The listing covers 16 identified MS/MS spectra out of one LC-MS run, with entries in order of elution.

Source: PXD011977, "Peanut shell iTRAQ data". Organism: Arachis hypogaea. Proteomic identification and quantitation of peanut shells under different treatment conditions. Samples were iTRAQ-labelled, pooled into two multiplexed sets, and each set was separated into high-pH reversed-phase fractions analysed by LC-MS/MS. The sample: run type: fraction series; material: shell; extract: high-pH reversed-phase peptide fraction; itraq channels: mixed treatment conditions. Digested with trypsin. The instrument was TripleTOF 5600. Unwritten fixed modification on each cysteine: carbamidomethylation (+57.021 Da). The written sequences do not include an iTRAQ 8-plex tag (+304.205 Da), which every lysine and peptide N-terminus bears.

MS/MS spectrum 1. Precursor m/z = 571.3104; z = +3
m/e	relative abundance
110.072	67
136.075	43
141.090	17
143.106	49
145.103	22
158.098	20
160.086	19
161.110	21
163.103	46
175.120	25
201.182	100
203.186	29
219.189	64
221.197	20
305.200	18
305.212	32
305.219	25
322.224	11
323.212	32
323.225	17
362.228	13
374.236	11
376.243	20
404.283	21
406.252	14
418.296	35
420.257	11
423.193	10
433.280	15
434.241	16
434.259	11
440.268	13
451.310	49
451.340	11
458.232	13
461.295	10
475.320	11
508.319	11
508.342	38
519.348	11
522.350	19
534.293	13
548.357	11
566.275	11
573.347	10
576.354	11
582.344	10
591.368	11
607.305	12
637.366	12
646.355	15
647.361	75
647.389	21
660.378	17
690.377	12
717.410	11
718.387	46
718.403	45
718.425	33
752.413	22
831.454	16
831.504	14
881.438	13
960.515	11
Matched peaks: {"cleaved tag": 305.212, "b1": 418.296, "y1": 451.310, "y2": 508.342, "b3": 647.361, "b4": 718.403, "y4": 752.413, "b5": 831.504, "y5": 881.438, "b6": 960.515}
First choice: LNDAIEDEGK - confident, 99%
Share of listed intensity explained: 22%; Stretches of unproven order: N2-D3, D7-E8

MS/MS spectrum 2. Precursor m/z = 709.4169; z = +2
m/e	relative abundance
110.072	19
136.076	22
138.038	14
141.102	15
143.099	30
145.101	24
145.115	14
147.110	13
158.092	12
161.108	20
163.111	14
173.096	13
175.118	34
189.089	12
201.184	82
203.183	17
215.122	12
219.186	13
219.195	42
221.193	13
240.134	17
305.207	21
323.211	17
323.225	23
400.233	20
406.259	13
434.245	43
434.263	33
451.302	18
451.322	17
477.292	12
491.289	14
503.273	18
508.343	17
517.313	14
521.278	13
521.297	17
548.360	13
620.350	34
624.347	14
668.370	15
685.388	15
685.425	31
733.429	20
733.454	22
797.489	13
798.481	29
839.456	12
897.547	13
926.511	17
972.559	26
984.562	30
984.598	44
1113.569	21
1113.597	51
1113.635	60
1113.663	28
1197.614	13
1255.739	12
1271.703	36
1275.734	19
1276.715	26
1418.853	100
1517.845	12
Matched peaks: {"y1-NH3": 158.092, "y1": 175.118, "internal-PAA": 240.134, "a1": 406.259, "b1": 434.263, "b2-H2O": 503.273, "y5": 517.313, "b2": 521.278, "b3": 620.350, "y7-NH3": 668.370, "y7": 685.388, "b4": 733.429, "y8": 798.481, "y9": 897.547, "b7": 972.559, "y10": 984.598}
First choice: ESVLPAAVTAR - confident, 99%
Share of listed intensity explained: 24%; Stretches of unproven order: P5-A6, V8-A10

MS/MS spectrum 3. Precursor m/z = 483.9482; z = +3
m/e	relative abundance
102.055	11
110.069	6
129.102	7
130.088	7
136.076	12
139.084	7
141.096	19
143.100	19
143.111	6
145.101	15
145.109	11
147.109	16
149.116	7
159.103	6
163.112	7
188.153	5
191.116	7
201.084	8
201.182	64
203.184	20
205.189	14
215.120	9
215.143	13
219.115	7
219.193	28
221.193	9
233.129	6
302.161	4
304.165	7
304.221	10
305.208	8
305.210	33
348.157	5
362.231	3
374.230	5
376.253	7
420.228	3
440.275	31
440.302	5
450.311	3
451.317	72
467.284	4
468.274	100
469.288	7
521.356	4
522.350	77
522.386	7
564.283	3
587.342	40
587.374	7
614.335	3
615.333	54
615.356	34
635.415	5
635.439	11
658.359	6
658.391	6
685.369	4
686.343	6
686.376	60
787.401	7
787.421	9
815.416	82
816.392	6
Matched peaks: {"imm. E": 102.055, "imm. Y": 136.076, "internal-AE": 201.084, "cleaved tag": 305.210, "y4-NH3++": 374.230, "a1": 440.275, "y1": 451.317, "b1": 468.274, "y2": 522.350, "a2": 587.342, "b2": 615.333, "y3": 635.439, "a3": 658.391, "b3": 686.376, "a4": 787.421, "b4": 815.416}
First choice: YFAEIAK - confident, 99%
Share of listed intensity explained: 56%; Protein match: NAD(P)H dehydrogenase (quinone) (Ahy_A02g005799, A0A445DRP4); Stretches of unproven order: none

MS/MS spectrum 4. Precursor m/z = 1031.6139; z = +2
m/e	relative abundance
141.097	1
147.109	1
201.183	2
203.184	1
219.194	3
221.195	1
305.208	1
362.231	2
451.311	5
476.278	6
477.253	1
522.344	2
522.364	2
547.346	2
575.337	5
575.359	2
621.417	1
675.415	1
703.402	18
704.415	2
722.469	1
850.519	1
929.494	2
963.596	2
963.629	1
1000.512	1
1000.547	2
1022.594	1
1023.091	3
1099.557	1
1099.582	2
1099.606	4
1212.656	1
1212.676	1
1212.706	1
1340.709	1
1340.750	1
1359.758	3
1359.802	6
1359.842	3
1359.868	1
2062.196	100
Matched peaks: {"b1": 362.231, "y1": 451.311, "b2": 476.278, "y2": 522.364, "a3": 547.346, "b3": 575.337, "y3": 621.417, "b4": 703.402, "y4": 722.469, "y5": 850.519, "b6": 929.494, "y6": 963.629, "b7": 1000.547, "precursor-H2O++": 1022.594, "precursor-NH3++": 1023.091, "b8": 1099.606, "b9": 1212.676, "b10": 1340.750, "y10": 1359.802, "precursor": 2062.196}
First choice: GNVQPEAVLQTVAK - confident, 99%
Share of listed intensity explained: 82%; Protein match: HMA domain-containing protein (Ahy_B02g059710, A0A445AH09); Stretches of unproven order: P5-E6

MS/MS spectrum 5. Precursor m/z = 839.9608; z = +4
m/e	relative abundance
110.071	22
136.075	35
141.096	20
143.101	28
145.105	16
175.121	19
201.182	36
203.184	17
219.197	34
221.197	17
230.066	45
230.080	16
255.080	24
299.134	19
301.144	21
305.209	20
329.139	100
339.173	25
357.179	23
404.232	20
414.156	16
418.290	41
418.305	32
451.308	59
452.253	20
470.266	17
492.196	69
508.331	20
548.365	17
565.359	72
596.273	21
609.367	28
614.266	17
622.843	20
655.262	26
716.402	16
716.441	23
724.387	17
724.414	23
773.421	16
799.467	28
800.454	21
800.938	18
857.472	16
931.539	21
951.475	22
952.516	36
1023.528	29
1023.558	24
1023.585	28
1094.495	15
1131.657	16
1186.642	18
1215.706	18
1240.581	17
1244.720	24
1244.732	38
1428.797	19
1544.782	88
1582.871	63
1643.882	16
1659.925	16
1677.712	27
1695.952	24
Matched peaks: {"imm. H": 110.071, "internal-PGGS": 299.134, "internal-PSAT": 357.179, "b1": 418.290, "b2": 565.359, "y3": 716.441, "y11++": 724.387, "b4": 799.467, "b12++": 800.938, "b13++": 857.472, "y5": 931.539, "y7": 1131.657, "b8": 1244.720, "b10": 1428.797, "y12": 1544.782, "b12-H2O": 1582.871, "y13": 1643.882, "b13-H2O": 1695.952}
First choice: LFPHLFGQPSATLVPGGSDTVQSHQK - fairly confident, 90%
Share of listed intensity explained: 31%; Stretches of unproven order: P3-H4, L5-Q8, P9-S10, A11-T12, G16-D19, T20-V21, Q22-S23, H24-K26

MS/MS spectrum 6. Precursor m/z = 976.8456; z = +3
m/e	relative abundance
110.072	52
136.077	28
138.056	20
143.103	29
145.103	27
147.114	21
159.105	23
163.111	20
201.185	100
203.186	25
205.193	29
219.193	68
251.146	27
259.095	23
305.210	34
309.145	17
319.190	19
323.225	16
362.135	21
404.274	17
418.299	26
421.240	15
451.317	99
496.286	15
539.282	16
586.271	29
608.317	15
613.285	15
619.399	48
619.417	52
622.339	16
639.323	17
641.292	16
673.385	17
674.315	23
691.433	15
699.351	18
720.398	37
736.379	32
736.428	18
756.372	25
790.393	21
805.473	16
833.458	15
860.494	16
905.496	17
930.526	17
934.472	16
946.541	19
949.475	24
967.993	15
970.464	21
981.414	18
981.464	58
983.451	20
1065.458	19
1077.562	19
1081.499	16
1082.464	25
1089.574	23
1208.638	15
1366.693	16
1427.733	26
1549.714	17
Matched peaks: {"cleaved tag": 305.210, "y1": 451.317, "y3": 619.417, "b4": 720.398, "y5": 805.473, "b6": 930.526, "b7": 1077.562, "b8": 1208.638, "b10": 1366.693}
First choice: MGINPIM[+15.9949]MSAGELESGNAGEPAK - fairly confident, 85%
Share of listed intensity explained: 19%; Stretches of unproven order: M1-N4, P5-I6, S9-A10, G11-A18, G19-E20, P21-A22

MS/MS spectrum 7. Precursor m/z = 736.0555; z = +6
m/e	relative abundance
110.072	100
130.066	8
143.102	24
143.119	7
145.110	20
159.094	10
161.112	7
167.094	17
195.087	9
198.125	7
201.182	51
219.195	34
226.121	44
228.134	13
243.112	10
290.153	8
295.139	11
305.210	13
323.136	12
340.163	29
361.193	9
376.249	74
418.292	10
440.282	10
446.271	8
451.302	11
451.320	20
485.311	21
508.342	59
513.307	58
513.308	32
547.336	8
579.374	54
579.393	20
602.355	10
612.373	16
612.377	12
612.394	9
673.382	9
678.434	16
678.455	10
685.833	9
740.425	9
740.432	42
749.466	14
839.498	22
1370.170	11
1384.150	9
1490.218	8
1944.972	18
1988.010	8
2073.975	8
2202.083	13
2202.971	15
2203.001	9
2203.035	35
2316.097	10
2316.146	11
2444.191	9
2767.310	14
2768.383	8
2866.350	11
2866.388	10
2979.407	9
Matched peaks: {"imm. H": 110.072, "internal-VAG": 228.134, "internal-PQN": 340.163, "b1": 376.249, "y1": 451.320, "a2": 485.311, "y2": 508.342, "b2": 513.308, "y3": 579.374, "b3": 612.377, "y4": 678.455, "b4": 740.432, "b5": 839.498, "b17": 2202.083}
First choice: AHVQVVDSNGDRVFDEELQEGHVLVVPQNFAVAGK - fairly confident, 90%
Share of listed intensity explained: 41%; Stretches of unproven order: V6-E17, L18-A31

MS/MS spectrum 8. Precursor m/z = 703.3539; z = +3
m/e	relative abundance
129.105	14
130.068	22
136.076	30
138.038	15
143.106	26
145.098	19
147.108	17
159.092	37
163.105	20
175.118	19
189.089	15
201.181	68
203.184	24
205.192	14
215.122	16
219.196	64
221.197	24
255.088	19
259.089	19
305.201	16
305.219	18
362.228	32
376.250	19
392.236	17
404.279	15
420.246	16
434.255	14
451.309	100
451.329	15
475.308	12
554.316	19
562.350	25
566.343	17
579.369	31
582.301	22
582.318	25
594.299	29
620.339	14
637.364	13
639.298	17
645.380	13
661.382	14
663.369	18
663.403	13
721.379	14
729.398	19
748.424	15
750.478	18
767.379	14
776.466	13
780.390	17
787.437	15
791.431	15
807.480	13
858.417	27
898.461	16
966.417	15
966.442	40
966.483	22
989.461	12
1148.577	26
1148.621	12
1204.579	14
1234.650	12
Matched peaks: {"imm. W": 159.092, "y4++": 392.236, "y1": 451.309, "y2-NH3": 562.350, "y2": 579.369, "b3": 594.299, "b4": 780.390, "b6": 966.442}
First choice: SSDWADMIDGFQK - fairly confident, 90%
Share of listed intensity explained: 21%; Protein match: Uncharacterized protein (Ahy_A01g004445, A0A445EW36); Stretches of unproven order: S1-D3, A5-D6, M7-D9, G10-F11

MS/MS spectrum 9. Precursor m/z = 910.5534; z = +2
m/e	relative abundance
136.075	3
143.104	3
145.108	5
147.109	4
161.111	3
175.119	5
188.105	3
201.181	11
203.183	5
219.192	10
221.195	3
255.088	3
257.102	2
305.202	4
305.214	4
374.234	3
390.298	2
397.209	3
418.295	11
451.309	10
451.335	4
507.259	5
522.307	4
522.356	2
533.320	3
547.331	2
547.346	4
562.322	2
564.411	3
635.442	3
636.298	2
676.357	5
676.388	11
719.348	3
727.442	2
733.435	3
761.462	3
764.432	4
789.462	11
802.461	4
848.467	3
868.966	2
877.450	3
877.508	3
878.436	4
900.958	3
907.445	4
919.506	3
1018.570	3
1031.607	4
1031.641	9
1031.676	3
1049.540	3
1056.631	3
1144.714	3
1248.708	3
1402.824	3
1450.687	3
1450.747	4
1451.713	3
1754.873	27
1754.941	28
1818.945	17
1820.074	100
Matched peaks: {"cleaved tag": 305.214, "a1": 390.298, "b1": 418.295, "b2": 547.346, "y2": 564.411, "y3": 635.442, "b3": 676.388, "b4": 789.462, "y7": 1031.641, "b7": 1056.631, "y8": 1144.714, "y10": 1402.824}
First choice: LEELPGLEALK - confident, 99%
Share of listed intensity explained: 16%; Protein match: Phospholipase A-2-activating protein (Ahy_B03g068150, A0A445A8S8); Stretches of unproven order: P5-L7, L10-K11

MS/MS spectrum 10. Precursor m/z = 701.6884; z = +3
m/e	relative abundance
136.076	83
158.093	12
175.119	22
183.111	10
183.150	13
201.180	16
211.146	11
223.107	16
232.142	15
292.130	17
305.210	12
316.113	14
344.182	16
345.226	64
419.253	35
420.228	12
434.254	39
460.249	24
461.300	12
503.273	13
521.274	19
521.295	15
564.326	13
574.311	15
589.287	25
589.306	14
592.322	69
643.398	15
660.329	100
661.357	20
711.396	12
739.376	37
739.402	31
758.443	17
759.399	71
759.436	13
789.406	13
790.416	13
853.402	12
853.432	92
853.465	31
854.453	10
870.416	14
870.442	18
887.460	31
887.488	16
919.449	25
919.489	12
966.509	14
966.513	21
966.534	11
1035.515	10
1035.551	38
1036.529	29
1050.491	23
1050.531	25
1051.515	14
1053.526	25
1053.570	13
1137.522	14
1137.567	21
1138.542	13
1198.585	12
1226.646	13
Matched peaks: {"imm. Y": 136.076, "y1-NH3": 158.093, "y1": 175.119, "y2": 232.142, "internal-YQ": 292.130, "cleaved tag": 305.210, "internal-AED": 316.113, "y3": 345.226, "b1": 434.254, "y4": 460.249, "b2-H2O": 503.273, "b2": 521.295, "a3": 564.326, "b3-H2O": 574.311, "y5": 589.287, "b3": 592.322, "y6": 660.329, "a4": 711.396, "b4": 739.402, "y7": 759.399, "b5": 853.432, "y8-NH3": 870.442, "y8": 887.460, "b6": 966.513, "b7-H2O": 1035.551, "b7-NH3": 1036.529, "y9": 1050.531, "b7": 1053.570, "y10": 1137.567, "b8-H2O": 1198.585}
First choice: ESAFNLSYQVAEDLGR - confident, 99%
Share of listed intensity explained: 63%; Protein match: Acyl-coenzyme A oxidase (Ahy_A03g015158, A0A445DZS7); Stretches of unproven order: none

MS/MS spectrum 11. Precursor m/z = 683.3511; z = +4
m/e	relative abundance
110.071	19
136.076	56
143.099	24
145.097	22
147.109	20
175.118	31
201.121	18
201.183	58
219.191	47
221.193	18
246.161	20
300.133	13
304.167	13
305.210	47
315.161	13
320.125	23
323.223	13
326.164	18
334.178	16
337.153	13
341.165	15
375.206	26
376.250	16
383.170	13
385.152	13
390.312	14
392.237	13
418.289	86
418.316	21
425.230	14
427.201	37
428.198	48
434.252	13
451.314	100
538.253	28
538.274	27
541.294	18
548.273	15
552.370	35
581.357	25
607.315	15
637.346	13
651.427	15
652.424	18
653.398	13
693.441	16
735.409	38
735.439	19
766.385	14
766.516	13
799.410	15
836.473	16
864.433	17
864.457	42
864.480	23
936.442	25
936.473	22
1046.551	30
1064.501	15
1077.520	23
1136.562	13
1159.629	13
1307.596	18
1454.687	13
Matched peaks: {"imm. Y": 136.076, "y1": 175.118, "y2": 304.167, "cleaved tag": 305.210, "internal-FGD": 320.125, "y3": 375.206, "b1": 418.289, "y4": 538.253, "b4": 735.409, "b5": 864.457, "y8": 936.442, "b7-H2O": 1046.551, "y9": 1064.501, "b8-H2O": 1159.629, "y12": 1307.596, "y13": 1454.687}
First choice: ITTDEISIVFGDAQGNQVYAER - confident, 99%
Share of listed intensity explained: 33%; Stretches of unproven order: T2-D4, I6-V9, G11-A13, G15-V18

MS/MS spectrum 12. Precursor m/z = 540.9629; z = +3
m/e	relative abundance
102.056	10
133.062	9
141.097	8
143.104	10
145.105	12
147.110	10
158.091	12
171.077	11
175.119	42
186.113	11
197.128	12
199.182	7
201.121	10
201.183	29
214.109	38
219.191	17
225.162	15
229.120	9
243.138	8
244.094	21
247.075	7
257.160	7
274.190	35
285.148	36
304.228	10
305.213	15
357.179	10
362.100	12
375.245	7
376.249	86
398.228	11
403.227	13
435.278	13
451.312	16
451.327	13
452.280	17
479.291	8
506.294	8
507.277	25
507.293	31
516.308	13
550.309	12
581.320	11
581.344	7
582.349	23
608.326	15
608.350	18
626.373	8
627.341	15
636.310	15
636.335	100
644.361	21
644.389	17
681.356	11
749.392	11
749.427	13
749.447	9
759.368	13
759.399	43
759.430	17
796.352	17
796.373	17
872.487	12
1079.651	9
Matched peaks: {"imm. E": 102.056, "y1-NH3": 158.091, "y1": 175.119, "internal-ID": 229.120, "internal-DQ": 244.094, "y2-NH3": 257.160, "y2": 274.190, "cleaved tag": 305.213, "internal-IDQ": 357.179, "b1": 376.249, "y3": 403.227, "a2": 479.291, "b2": 507.293, "y4": 516.308, "a3": 608.326, "y5-H2O": 626.373, "y5-NH3": 627.341, "b3": 636.335, "y5": 644.361, "b4": 749.427, "y6": 759.399, "y7": 872.487}
First choice: AMELIDQLEVR - confident, 99%
Share of listed intensity explained: 48%; Stretches of unproven order: none

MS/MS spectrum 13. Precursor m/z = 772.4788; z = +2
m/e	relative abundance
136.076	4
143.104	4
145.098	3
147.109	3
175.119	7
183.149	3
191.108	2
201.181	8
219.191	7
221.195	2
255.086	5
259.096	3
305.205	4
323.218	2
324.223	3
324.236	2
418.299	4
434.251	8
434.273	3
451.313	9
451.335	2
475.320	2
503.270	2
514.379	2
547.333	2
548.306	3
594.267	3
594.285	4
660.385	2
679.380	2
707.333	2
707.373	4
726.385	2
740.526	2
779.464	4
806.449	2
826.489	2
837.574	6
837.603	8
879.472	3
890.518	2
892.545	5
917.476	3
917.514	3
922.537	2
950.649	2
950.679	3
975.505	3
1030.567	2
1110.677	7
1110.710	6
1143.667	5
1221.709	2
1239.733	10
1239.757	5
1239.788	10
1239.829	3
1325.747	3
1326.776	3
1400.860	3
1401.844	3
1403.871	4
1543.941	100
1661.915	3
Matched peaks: {"y1": 175.119, "b1": 434.251, "y4": 514.379, "y9-NH3++": 547.333, "b2": 594.285, "a3": 679.380, "b3": 707.373, "y6": 740.526, "y7": 837.603, "b5": 917.514, "y8": 950.679, "y9": 1110.710, "b7": 1143.667}
First choice: ECLPLILILR - confident, 99%
Share of listed intensity explained: 17%; Stretches of unproven order: none

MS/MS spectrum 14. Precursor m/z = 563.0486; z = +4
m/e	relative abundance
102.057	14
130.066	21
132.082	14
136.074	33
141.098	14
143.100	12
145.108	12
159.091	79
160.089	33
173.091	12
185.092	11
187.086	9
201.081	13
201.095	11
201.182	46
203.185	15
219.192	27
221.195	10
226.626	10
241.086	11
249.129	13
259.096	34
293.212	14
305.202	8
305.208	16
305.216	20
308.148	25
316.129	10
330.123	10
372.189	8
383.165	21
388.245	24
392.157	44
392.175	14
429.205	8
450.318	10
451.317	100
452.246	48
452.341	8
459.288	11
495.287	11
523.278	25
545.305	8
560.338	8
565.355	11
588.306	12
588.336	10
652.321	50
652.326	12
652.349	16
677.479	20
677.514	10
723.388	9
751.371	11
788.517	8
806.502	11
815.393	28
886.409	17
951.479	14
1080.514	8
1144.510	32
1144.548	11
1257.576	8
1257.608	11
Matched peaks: {"imm. Y": 136.074, "imm. W": 159.091, "y1": 451.317, "b1": 452.246, "b2-CH4SO": 459.288, "a2": 495.287, "b2": 523.278, "b3": 652.326, "y3": 677.479, "y4-H2O": 788.517, "b4": 815.393, "b7-CH4SO": 1080.514, "b7": 1144.510, "b8": 1257.608}
First choice: M[+15.9949]AEYAEELWELLK - confident, 99%
Share of listed intensity explained: 35%; Protein match: Ferredoxin--NADP reductase, chloroplastic (Ahy_A01g003976, A0A445EUV7); Stretches of unproven order: A5-E7, W9-E10

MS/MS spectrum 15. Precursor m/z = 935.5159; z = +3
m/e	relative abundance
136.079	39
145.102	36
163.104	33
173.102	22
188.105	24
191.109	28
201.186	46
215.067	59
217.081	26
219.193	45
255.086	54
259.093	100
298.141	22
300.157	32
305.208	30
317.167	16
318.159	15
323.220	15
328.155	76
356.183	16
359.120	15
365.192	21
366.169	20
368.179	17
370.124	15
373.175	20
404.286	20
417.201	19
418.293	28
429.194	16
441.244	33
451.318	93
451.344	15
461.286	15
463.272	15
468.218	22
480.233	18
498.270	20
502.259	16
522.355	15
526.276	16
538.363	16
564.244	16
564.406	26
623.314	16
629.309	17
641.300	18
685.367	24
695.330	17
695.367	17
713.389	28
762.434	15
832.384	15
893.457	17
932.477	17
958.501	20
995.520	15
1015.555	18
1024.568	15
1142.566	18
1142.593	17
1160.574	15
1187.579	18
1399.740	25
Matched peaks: {"imm. Y": 136.079, "y1": 451.318, "y2": 564.406, "b4-H2O": 695.367, "b4": 713.389, "b7": 995.520, "b8": 1142.566}
First choice: GTSYPANFEQLFIYSAFIK - fairly confident, 90%
Share of listed intensity explained: 15%; Stretches of unproven order: G1-Y4, P5-N7, E9-F17

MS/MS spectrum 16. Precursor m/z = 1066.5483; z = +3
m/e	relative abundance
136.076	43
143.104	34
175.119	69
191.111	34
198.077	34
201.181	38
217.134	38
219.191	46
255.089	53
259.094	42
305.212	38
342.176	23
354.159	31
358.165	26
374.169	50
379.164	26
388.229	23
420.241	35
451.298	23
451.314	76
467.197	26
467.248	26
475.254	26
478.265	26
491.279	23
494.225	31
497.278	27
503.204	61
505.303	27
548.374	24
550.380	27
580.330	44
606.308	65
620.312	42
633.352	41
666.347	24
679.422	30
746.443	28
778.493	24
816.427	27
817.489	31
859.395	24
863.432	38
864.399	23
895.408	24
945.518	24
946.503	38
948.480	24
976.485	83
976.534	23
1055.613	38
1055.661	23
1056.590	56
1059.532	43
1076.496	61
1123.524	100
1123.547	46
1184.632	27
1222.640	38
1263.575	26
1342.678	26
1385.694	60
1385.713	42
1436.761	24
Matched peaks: {"y1": 175.119, "cleaved tag": 305.212, "b2": 606.308, "b4": 863.432, "b5": 976.485, "y9": 1055.613, "b6": 1123.547, "y10": 1184.632}
First choice: WDQELM[+15.9949]FVAAEPFEEPLLLSIEDR - fairly confident, 90%
Share of listed intensity explained: 17%; Stretches of unproven order: W1-D2, Q3-E4, F7-E14, P16-D23